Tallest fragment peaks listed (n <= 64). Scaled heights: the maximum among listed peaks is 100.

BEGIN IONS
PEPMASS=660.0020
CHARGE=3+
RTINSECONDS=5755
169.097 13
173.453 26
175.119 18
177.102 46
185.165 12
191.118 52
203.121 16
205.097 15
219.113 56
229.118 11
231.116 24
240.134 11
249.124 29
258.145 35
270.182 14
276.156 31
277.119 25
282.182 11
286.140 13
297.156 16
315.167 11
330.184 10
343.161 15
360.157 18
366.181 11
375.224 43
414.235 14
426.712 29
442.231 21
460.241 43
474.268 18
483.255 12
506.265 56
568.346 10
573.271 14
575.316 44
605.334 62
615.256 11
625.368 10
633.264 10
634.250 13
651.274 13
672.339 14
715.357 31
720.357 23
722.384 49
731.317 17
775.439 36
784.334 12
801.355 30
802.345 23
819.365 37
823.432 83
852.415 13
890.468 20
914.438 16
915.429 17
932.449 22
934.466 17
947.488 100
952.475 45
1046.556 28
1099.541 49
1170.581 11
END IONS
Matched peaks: 276.156 [y2+]; 375.224 [y3+]; 506.265 [y4+]; 605.334 [y5+]; 775.439 [y7+]; 890.468 [y8+]; 947.488 [y9+]; 1046.556 [y10+]; 205.097 [b2+]; 651.274 [b7+]; 819.365 [b9+]; 932.449 [b10+]; 258.145 [y2-H2O+]; 952.475 [y19-NH3++]; 633.264 [b7-H2O+]; 634.250 [b7-NH3+]; 801.355 [b9-H2O+]; 802.345 [b9-NH3+]; 914.438 [b10-H2O+]; 915.429 [b10-NH3+]; 177.102 [a2+]; 169.097 [PA internal]; 203.121 [VM-CO internal]; 229.118 [VE internal]; 231.116 [VM internal]; 270.182 [IVG internal]; 282.182 [PAI internal]; 286.140 [DGI internal]; 330.184 [VMV internal]; 343.161 [GDGI internal]; 360.157 [MVE internal]
Best match: GFGSTNSPAIVGDGIVMVEK
Reliability: secure
Modifications: none | Formula: C86H140N22O29S | Error: -1.8 ppm | From protein: Urocanate reductase (HMPREF0397_1462, D5RE27) | Protein's organism: Fusobacterium nucleatum
Likely also present: FAFETFTAVER, charge 2, m/z 659.33; its peaks: 175.119 [y1+]; 219.113 [b2+]; 366.181 [b3+]; 474.268 [y4+]; 575.316 [y5+]; 722.384 [y6+]; 823.432 [y7+]; 1099.541 [y9+]; 1170.581 [y10+]

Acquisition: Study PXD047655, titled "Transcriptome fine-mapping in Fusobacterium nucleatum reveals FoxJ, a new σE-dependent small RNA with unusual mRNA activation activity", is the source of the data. The sample was prepared from Fusobacterium nucleatum subsp. nucleatum ATCC 23726. The sample: strain: ATCC 23726; material: cells; genome: NZ_CP028109.1. Digested with trypsin. Acquisition: HCD on Orbitrap Fusion.